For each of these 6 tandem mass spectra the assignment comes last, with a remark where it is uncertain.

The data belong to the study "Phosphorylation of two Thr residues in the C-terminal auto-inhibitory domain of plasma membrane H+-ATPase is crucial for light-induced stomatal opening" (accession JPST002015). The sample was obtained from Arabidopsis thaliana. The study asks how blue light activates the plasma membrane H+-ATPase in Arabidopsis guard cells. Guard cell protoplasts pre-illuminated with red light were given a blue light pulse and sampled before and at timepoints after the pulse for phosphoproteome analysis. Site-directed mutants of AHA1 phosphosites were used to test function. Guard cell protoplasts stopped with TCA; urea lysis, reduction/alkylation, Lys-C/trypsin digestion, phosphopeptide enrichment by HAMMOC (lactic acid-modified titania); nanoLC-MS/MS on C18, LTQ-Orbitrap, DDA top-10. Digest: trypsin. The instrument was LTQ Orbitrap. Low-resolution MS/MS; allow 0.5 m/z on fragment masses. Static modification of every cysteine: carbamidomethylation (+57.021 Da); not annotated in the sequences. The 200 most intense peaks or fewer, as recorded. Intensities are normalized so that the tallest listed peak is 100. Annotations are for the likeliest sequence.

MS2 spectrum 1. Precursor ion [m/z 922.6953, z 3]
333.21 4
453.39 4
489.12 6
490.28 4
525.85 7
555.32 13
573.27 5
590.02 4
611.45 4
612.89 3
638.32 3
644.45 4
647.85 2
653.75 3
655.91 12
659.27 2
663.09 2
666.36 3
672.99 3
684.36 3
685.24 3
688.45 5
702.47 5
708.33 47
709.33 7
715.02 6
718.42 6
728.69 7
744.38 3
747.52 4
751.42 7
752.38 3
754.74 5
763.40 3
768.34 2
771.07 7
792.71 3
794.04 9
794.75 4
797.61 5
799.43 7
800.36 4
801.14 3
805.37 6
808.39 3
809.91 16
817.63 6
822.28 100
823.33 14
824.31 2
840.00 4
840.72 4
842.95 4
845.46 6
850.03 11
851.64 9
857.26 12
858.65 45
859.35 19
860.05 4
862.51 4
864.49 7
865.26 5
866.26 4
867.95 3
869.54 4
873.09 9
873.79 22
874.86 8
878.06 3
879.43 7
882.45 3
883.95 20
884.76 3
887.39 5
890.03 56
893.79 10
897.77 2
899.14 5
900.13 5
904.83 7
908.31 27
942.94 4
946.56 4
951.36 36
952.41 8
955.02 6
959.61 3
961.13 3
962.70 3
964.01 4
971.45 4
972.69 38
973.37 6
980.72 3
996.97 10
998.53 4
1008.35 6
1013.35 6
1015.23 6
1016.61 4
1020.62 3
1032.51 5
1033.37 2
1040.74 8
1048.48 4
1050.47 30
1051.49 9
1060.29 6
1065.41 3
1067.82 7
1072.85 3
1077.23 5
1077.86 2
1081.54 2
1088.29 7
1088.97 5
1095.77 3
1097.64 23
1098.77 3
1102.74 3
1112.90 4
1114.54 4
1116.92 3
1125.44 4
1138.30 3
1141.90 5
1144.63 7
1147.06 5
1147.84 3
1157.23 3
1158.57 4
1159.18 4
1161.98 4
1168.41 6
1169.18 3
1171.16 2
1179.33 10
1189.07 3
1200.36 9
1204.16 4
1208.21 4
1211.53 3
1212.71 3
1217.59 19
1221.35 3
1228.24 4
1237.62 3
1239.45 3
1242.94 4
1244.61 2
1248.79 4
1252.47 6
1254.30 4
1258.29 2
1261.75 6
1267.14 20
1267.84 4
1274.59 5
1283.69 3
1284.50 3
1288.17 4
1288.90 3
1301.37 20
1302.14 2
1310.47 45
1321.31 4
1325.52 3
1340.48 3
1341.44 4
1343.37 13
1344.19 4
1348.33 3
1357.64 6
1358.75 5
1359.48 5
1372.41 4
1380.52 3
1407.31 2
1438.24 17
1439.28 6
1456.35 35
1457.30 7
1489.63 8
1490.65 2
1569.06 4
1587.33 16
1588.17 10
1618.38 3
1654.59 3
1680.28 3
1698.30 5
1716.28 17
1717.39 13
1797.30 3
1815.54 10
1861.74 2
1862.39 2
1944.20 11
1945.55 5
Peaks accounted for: y3 +VSK at 333.21, y6 +PMM[+15.9949] at 708.33, y7 +N at 822.28, y8 +E at 951.36, y9 +V at 1050.47, y10 +E at 1179.33, y11^2 +M at 655.91, y18^2 at 1097.64, b5 at 573.27, b10 at 1228.24, b11 +D at 1343.37, b12 +I at 1456.35, b13 +M at 1587.33, b13^2 at 794.04, b14 +E at 1716.28, b14^2 at 858.65, b15 +V at 1815.54, b15^2 at 908.31, b16^2 +E at 972.69, b20^2 at 1217.59, b21^2 +V at 1267.14, b14-H3PO4^2 at 809.91, b14-H2O^2 at 850.03, b22-H2O^2 at 1301.37, a10 at 1200.36, y11 or b22^2 at 1310.47, precursor-H3PO4^3 at 890.03, y6 isotope at 709.33, y7 isotope at 823.33, y8 isotope at 952.41, y9 isotope at 1051.49, b11 isotope at 1344.19, b12 isotope at 1457.30, b13 isotope at 1588.17, b14 isotope at 1717.39
Call: ETENVES[+79.9663]EDDDIMEVENPMM[+15.9949]VSK
Confidence: 55%
Alternative assignments: ETENVES[+79.9663]EDDDIMEVENPM[+15.9949]MVSK (confidence 45%)
Localization is not certain.
Observed mass: 2765.064 Da

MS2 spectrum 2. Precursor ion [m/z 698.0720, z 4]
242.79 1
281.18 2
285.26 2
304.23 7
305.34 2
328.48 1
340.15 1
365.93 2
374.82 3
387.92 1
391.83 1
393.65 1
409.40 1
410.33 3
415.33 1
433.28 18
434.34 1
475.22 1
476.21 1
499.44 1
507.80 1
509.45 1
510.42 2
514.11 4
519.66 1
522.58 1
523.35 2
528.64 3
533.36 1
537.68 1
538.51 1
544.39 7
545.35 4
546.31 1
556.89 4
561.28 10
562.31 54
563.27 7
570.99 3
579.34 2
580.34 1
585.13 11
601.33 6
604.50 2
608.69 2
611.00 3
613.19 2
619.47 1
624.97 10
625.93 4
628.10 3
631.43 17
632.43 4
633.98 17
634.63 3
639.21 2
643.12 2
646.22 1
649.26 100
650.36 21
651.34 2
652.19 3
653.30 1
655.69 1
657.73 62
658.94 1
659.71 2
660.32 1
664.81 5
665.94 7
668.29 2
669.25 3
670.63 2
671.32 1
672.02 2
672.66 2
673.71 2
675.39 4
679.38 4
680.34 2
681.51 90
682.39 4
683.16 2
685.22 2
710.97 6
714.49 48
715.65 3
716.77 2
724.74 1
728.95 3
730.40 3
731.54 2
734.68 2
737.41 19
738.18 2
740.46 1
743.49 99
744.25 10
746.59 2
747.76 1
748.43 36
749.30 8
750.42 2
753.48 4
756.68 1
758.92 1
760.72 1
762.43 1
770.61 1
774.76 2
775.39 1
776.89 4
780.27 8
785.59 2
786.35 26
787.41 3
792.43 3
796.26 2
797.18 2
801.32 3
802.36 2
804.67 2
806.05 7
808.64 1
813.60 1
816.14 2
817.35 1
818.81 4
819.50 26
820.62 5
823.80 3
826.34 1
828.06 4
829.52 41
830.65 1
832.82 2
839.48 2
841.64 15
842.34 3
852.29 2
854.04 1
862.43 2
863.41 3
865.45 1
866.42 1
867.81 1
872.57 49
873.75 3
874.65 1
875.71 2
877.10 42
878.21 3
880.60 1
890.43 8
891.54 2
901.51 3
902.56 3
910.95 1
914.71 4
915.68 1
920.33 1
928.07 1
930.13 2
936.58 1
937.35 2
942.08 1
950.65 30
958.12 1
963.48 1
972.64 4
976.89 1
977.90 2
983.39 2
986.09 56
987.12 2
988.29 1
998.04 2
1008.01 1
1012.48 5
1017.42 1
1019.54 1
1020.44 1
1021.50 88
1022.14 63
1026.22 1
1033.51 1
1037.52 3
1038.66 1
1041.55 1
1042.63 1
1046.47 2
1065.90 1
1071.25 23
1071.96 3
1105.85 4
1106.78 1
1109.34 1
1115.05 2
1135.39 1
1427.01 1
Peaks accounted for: y2 +ER at 304.23, y3 +E at 433.28, y4 +E at 562.31, y5 +S at 649.26, y6 +V at 748.43, y7 +A at 819.50, y8 +A at 890.43, y9 +F at 1037.52, b4 at 523.35, b14^2 at 806.05, b15^2 +A at 841.64, b15^3 at 561.28, b16^2 +A at 877.10, b16^3 at 585.13, b17^2 +F at 950.65, b17^3 at 633.98, b18^2 +A at 986.09, b18^3 at 657.73, b19^2 +A at 1021.50, b19^3 at 681.51, b20^2 +V at 1071.25, b20^3 at 714.49, b21^3 +S at 743.49, b22^3 +E at 786.35, b23^3 +E at 829.52, b24^3 +E at 872.57, y5-H2O at 631.43, y6-H2O at 730.40, b15-H3PO4^2 at 792.43, b16-H3PO4^2 at 828.06, b19-H3PO4^2 at 972.64, y3 isotope at 434.34, y4 isotope at 563.27, y5-H2O isotope at 632.43, y5 isotope at 650.36, y6-H2O isotope at 731.54, y6 isotope at 749.30, y7 isotope at 820.62, y8 isotope at 891.54, y9 isotope at 1038.66
Call: KRS[+79.9663]APTT[+79.9663]PINQNAAAAFAAVSEEER
Confidence: 60%
Alternative assignments: KRSAPT[+79.9663]T[+79.9663]PINQNAAAAFAAVSEEER (confidence 30%); KRS[+79.9663]APT[+79.9663]TPINQNAAAAFAAVSEEER (confidence 10%)
Localization is not certain.
Observed mass: 2788.259 Da

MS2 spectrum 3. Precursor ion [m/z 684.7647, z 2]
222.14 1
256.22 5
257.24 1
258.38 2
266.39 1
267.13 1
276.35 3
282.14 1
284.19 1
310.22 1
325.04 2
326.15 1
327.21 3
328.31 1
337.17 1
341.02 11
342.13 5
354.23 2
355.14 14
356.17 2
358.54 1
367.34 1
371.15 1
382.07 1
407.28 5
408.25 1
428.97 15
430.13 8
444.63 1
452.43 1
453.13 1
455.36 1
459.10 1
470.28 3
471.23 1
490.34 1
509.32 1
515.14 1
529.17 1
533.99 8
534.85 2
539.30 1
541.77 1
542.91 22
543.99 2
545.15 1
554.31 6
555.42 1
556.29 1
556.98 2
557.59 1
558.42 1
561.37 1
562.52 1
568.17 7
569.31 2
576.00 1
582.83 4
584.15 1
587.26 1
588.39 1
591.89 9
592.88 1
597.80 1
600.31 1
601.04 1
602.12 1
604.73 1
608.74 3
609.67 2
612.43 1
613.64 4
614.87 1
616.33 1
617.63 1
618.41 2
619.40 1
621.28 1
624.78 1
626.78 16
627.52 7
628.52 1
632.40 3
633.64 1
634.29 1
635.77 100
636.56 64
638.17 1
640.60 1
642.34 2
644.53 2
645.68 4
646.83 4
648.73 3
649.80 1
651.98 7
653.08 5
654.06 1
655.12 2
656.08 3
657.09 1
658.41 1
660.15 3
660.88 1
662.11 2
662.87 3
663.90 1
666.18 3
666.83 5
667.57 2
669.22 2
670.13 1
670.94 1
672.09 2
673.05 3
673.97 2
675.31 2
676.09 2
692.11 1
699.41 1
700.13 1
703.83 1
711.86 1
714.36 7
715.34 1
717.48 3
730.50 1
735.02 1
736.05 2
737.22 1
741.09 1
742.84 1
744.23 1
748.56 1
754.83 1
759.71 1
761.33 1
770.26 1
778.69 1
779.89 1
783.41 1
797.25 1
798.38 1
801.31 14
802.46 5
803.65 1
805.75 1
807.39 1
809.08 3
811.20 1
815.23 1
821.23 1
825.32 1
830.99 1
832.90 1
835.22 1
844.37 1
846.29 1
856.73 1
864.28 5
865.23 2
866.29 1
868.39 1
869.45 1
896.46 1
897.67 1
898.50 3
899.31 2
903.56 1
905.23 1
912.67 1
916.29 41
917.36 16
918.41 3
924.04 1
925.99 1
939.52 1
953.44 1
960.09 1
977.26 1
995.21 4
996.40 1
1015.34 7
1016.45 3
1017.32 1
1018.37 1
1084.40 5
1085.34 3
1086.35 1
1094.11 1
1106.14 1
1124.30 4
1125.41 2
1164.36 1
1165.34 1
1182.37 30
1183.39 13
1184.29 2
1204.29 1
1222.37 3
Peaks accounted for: y3 +MEK at 407.28, y4 +F at 554.31, y5 +C at 714.36, y6 +S at 801.31, y7 +D at 916.29, y8 +V at 1015.34, y9 +S[+79.9663] at 1182.37, y9^2 at 591.89, b3 +SVS[+79.9663] at 354.23, b5 +VD at 568.17, b6 +S at 655.12, b10 at 1222.37, y9-H3PO4 at 1084.40, y9-H3PO4^2 at 542.91, b3-H3PO4 at 256.22, b4-H3PO4 at 355.14, b5-H3PO4 at 470.28, b8-H3PO4 at 864.28, b9-H3PO4 at 995.21, b10-H3PO4 at 1124.30, precursor-H3PO4^2 at 635.77, b4-H3PO4 isotope at 356.17, y3 isotope at 408.25, b5-H3PO4 isotope at 471.23, y4 isotope at 555.42, b5 isotope at 569.31, y5 isotope at 715.34, y6 isotope at 802.46, b8-H3PO4 isotope at 865.23, y7 isotope at 917.36, b9-H3PO4 isotope at 996.40, y8 isotope at 1016.45, y9-H3PO4 isotope at 1085.34, b10-H3PO4 isotope at 1125.41
Call: SVS[+79.9663]VDSCFMEK
Confidence: 98%
Calculated monoisotopic mass: 1367.5139 Da
Precursor mass error: +0.7 ppm
Share of listed intensity explained: 48%
Observed mass: 1367.515 Da
Residues the ladder does not order: S1-V2, M9-E10

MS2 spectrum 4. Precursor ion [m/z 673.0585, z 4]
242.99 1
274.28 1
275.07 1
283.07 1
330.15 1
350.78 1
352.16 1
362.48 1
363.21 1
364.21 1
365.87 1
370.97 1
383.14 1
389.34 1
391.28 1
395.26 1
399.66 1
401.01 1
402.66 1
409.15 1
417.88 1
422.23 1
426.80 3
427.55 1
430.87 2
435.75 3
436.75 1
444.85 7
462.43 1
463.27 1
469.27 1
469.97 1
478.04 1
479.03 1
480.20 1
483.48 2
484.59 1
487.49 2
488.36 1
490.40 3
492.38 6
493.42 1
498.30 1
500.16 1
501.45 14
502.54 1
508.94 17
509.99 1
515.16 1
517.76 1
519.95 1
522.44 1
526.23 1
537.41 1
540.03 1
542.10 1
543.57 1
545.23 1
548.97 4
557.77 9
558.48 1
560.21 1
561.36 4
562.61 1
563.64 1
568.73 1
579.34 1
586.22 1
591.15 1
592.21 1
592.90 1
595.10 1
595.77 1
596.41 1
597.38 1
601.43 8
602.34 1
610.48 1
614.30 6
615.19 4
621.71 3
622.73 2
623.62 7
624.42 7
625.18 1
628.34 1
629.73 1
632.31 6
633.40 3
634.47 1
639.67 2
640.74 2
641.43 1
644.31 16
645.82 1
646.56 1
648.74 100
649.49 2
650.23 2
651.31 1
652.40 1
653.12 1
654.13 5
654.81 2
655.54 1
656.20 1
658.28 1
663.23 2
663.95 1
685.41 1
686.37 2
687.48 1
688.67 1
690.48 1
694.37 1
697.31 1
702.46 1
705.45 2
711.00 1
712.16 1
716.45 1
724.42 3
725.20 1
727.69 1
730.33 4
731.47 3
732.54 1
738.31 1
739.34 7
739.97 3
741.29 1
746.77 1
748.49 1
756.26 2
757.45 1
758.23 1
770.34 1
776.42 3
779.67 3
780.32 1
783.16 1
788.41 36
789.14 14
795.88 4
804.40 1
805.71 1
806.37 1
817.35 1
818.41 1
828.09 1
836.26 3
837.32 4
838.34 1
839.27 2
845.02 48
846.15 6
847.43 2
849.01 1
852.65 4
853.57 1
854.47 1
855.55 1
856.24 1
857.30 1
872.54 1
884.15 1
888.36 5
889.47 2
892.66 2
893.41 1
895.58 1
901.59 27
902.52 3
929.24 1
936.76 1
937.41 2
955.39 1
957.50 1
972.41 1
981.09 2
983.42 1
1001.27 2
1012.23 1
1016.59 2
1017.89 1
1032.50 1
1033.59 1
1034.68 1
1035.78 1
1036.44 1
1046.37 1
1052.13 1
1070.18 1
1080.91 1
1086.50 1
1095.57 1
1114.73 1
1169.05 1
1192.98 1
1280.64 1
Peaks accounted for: y9^2 at 508.94, y11^2 +PS[+79.9663] at 640.74, y12^2 +S[+79.9663] at 724.42, y14^2 +LK at 845.02, y15^2 +L at 901.59, b6 at 730.33, b8 +SA at 888.36, b8^2 at 444.85, b9^2 +L at 501.45, y13-H3PO4^2 at 739.34, y14-H3PO4^2 at 795.88, y15-H3PO4^2 at 852.65, b10^2 or y14-H2O^3 at 557.77, b5 or y15^3 at 601.43, y13^2 or b14-H3PO4^2 at 788.41, precursor-H3PO4^4 at 648.74, b8 isotope at 889.47
Call: TRETLESALLKS[+79.9663]PS[+79.9663]PDNNNVSEK
Confidence: 90%
Calculated monoisotopic mass: 2688.2045 Da
Precursor mass error: +0.2 ppm
Share of listed intensity explained: 55%
Observed mass: 2688.205 Da
Residues the ladder does not order: T1-E6, S7-A8, L10-K11, P13-S14, P15-K23

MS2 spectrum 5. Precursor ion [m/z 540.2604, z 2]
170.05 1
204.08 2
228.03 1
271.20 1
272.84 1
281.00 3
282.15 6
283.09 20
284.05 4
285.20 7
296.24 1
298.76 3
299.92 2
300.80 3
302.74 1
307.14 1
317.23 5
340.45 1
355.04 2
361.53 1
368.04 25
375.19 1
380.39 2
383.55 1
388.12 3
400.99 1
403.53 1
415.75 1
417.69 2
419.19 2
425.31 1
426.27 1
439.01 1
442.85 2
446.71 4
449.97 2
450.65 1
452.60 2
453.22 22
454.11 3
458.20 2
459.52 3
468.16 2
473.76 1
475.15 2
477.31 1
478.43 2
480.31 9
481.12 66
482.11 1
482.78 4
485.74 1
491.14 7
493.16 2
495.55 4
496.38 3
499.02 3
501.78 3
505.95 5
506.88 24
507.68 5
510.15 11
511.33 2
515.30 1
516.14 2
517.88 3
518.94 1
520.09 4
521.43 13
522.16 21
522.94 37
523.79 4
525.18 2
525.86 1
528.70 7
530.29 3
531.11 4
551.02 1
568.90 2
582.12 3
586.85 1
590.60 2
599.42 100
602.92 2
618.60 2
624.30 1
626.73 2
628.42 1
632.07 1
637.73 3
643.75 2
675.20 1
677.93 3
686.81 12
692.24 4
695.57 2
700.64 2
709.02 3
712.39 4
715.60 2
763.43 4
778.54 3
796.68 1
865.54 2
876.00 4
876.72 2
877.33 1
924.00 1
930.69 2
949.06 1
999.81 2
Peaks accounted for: y3 +LNA at 317.23, y4 +A at 388.12, y6 +PN at 599.42, y7 +I at 712.39, b3 +S[+79.9663]SL at 368.04, b4 +I at 481.12, b6 +PN at 692.24, b7 +A at 763.43, b5-H3PO4 at 480.31, b8-H3PO4 at 778.54, a4 at 453.22, b4 isotope at 482.11
Call: S[+79.9663]SLIPNALNA
Confidence: 55%
Alternative assignments: SS[+79.9663]LIPNALNA (confidence 45%)
Localization is not certain.
Observed mass: 1078.506 Da

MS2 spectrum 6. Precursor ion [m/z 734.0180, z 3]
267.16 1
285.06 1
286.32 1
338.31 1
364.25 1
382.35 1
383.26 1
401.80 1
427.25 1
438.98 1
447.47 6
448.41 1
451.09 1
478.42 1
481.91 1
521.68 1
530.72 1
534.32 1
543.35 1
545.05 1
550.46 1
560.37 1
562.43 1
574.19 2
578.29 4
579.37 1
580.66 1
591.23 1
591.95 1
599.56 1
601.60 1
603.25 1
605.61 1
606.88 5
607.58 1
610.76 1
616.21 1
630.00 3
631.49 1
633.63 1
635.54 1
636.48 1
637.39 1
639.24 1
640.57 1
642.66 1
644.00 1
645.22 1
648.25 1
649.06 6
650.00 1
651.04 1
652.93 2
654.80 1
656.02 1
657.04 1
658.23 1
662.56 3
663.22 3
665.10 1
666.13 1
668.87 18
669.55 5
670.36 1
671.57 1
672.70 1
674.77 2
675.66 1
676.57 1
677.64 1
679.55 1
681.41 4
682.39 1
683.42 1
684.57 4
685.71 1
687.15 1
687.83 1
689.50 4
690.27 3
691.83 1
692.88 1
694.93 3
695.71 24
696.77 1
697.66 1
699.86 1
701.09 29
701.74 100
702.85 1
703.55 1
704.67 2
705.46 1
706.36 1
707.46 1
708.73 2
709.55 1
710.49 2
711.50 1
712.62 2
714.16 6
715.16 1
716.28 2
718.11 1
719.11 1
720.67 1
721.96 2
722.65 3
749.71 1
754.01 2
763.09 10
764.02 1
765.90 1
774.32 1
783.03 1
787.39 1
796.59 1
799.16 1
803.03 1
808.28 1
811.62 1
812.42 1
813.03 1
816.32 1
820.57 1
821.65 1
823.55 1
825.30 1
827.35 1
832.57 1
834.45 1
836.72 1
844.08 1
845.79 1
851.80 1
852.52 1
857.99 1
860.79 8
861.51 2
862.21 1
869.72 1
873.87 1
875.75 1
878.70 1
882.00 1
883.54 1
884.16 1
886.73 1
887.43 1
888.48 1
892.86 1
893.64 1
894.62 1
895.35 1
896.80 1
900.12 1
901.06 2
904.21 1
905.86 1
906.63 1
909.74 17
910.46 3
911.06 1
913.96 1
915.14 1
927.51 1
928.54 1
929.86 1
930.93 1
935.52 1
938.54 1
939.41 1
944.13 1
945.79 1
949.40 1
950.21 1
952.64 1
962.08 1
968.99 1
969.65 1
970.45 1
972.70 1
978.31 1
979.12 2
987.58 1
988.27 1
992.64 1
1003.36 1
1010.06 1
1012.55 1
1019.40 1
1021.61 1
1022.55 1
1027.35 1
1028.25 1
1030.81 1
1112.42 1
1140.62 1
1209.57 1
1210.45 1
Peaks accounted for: y8^2 at 447.47, y13^2 at 763.09, y16^2 +PPV at 909.74, y16^3 at 606.88, y17^3 +S[+79.9663] at 662.56, b7-H3PO4 at 578.29, precursor-H3PO4^3 at 701.74, b7-H3PO4 isotope at 579.37
Call: ASGS[+79.9663]PPVPVMHS[+79.9663]PPRPVTVK
Confidence: 80%
Alternative assignments: AS[+79.9663]GSPPVPVMHS[+79.9663]PPRPVTVK (confidence 10%)
Localization is not certain.
Observed mass: 2199.032 Da